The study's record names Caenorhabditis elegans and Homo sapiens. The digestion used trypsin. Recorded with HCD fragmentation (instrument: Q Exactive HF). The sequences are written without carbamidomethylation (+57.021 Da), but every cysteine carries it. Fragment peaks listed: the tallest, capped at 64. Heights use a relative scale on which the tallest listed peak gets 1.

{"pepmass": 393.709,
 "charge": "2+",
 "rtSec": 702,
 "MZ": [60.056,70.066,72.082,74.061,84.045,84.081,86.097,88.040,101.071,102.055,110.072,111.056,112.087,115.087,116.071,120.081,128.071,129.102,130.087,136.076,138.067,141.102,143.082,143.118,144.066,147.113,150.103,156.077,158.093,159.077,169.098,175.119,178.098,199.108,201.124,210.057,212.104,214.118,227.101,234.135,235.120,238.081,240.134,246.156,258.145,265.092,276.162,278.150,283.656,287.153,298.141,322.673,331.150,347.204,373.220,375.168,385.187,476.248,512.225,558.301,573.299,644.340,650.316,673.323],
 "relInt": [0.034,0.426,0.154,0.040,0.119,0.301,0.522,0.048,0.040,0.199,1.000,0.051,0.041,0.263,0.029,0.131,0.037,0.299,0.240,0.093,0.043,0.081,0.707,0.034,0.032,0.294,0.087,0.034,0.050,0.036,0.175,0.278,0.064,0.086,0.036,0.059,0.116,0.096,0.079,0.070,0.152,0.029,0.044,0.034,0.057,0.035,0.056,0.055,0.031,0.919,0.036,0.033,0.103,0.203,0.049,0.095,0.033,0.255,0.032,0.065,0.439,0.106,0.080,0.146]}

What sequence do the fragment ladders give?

Precursor (2+) at m/z 393.709: neutral mass 785.403 Da.

y ladder, read from the C-terminal end, beginning with water plus a proton (19.018):
y1 175.119: +156.101 = R
y3 347.204: +172.085 = a mass that would fit A + T
y4 476.248: +129.044 = E
y5 573.299: +97.051 = P
y6 644.340: +71.041 = A
End of the y ladder to MH+: 142.07 = a gap consistent with A + A

The b ions, taken from the N-terminus, build up from a proton (1.007):
b2 143.082: +142.075 = a gap consistent with A + A
b3 214.118: +71.036 = A

So far the sequence reads [gap 142.075]APE[gap 172.085]R, with masses in place of the unread parts.

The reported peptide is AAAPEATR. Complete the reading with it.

142.075 Da is AA, whose residues add up to 142.074.
172.085 Da is AT, whose residues add up to 172.085.
Calculated mass 785.403 Da; observed 785.403 Da.

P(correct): 99%
Annotation: [(175.119, "y(1)+"), (347.204, "y(3)+"), (476.248, "y(4)+"), (573.299, "y(5)+"), (287.153, "y(5)++"), (644.340, "y(6)+"), (322.673, "y(6)++"), (143.082, "b(2)+"), (214.118, "b(3)+"), (158.093, "y(1)-NH3+"), (278.150, "y(5)-H2O++"), (115.087, "a(2)+"), (141.102, "int. AP-CO"), (169.098, "int. AP"), (199.108, "int. PE-CO"), (227.101, "int. PE"), (240.134, "int. AAP"), (298.141, "int. APE"), (70.066, "immonium P"), (74.061, "immonium T"), (84.045, "immonium E-H2O"), (102.055, "immonium E"), (112.087, "immonium R-NH3")]